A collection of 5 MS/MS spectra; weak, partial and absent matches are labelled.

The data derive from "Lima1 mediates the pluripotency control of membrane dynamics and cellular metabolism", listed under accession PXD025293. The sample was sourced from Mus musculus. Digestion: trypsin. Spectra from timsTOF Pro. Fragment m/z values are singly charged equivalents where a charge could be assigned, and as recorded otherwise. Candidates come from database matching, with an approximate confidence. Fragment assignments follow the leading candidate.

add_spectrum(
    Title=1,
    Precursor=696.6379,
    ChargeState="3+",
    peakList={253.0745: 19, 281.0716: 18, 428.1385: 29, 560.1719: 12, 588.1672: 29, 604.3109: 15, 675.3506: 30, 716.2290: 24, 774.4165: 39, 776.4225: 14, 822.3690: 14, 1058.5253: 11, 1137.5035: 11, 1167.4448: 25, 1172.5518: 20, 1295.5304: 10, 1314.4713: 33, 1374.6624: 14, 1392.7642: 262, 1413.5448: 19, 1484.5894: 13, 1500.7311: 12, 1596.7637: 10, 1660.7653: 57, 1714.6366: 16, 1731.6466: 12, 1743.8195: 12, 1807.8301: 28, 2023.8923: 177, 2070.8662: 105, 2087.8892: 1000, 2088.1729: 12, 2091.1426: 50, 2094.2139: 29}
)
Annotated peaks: 253.0745: a2; 281.0716: b2; 428.1385: b3; 560.1719: a4; 588.1672: b4; 604.3109: y5; 675.3506: y6; 716.2290: b5; 774.4165: y7; 822.3690: y14-NH3(2+); 1058.5253: y9; 1167.4448: b9; 1172.5518: y10; 1314.4713: b10; 1413.5448: b11; 1484.5894: b12; 1500.7311: y13; 1596.7637: y14-CH4SO; 1660.7653: y14; 1714.6366: b14-NH3; 1731.6466: b14; 1743.8195: y15-CH4SO; 1807.8301: y15; 2087.8892: precursor
Peptide candidates:
* C[Pyro-carbamidomethyl]HFC[Carbamidomethyl]QSINHM[Oxidation]VASC[Carbamidomethyl]PLK (prob. 75%)
* something else (prob. 25%)
Neutral mass: 2086.892 Da

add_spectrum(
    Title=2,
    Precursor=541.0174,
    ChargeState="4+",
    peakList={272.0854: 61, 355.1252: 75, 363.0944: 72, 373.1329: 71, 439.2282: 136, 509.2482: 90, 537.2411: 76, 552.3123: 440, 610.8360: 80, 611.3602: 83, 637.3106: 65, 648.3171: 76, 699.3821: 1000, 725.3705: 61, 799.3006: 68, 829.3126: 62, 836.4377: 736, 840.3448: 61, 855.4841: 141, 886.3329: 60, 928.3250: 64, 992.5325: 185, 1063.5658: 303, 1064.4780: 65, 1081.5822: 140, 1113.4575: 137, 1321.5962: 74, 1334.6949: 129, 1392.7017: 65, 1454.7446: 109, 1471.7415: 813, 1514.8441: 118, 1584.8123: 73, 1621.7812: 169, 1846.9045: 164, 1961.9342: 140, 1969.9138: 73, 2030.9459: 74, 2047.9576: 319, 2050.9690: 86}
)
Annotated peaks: 363.0944: int. SDC[Carbamidomethyl]; 439.2282: y3; 552.3123: y4; 699.3821: y5; 836.4377: y6; 992.5325: y8; 1063.5658: y9; 1471.7415: y13; 1584.8123: y14; 2030.9459: y18-NH3; 2047.9576: y18
Peptide candidates:
* LSDC[Carbamidomethyl]TIHDGVAGVHFIYTR (prob. 99%)
Protein match: Heterogeneous nuclear ribonucleoprotein F (Hnrnpf, Q9Z2X1)
Neutral mass: 2160.040 Da

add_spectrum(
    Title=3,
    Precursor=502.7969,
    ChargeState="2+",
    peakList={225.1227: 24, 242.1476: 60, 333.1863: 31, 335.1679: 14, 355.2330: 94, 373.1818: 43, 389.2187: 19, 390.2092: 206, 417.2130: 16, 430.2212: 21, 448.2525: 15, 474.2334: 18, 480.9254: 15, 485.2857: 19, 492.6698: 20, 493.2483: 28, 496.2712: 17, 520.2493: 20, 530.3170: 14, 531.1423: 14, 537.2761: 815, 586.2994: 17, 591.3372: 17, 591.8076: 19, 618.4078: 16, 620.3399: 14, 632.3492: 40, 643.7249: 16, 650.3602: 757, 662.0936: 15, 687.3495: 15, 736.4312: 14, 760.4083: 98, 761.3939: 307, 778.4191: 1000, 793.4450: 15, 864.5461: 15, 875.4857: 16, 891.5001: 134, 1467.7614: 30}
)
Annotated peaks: 242.1476: int. LQ; 333.1863: y3; 355.2330: b3; 373.1818: y4-NH3; 389.2187: int. QLF; 390.2092: y4; 520.2493: y5-NH3; 537.2761: y5; 632.3492: y6-H2O; 650.3602: y6; 760.4083: y7-H2O; 761.3939: y7-NH3; 778.4191: y7; 891.5001: y8
Peptide candidates:
* LLQLFGGTR (prob. 99%)
Protein match: DNA replication licensing factor MCM4 (Mcm4, P49717)
Neutral mass: 1003.579 Da

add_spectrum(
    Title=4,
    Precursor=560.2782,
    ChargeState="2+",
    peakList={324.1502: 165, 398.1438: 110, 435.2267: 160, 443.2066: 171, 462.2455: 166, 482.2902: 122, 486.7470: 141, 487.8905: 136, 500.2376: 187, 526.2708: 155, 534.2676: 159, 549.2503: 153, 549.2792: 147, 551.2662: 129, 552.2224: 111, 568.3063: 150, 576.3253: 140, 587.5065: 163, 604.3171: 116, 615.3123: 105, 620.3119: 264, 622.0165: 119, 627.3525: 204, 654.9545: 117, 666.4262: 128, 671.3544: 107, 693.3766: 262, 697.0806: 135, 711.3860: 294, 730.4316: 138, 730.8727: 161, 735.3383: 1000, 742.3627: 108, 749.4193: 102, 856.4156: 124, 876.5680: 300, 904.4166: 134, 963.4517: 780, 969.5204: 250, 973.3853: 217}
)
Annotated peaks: 462.2455: y3; 500.2376: b5; 549.2792: y4; 551.2662: precursor-H2O(2+); 620.3119: y5; 735.3383: y6; 963.4517: y8
Peptide candidates:
* GVDLDASTWR (prob. 99%)
Protein match: Trifunctional purine biosynthetic protein adenosine-3 (Gart, Q64737)
Neutral mass: 1118.542 Da

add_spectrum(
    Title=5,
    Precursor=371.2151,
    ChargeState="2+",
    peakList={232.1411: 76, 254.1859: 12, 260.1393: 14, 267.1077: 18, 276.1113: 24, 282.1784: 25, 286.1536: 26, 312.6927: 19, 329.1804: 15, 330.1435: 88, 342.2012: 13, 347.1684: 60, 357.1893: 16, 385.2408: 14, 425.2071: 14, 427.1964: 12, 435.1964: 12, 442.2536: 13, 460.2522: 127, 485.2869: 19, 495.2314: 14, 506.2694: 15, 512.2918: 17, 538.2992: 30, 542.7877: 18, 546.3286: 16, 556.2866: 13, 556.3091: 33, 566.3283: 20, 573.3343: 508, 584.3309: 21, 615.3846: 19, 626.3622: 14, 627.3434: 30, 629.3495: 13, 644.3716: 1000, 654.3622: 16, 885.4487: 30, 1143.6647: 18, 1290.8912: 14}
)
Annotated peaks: 232.1411: y2; 254.1859: a3; 282.1784: b3; 330.1435: y3-NH3; 342.2012: int. LLD; 347.1684: y3; 460.2522: y4; 556.3091: y5-NH3; 573.3343: y5; 626.3622: y6-H2O; 627.3434: y6-NH3; 644.3716: y6
Peptide candidates:
* PALLDGR (prob. 99%)
Protein match: Fatty acid synthase (Fasn, P19096)
Neutral mass: 740.416 Da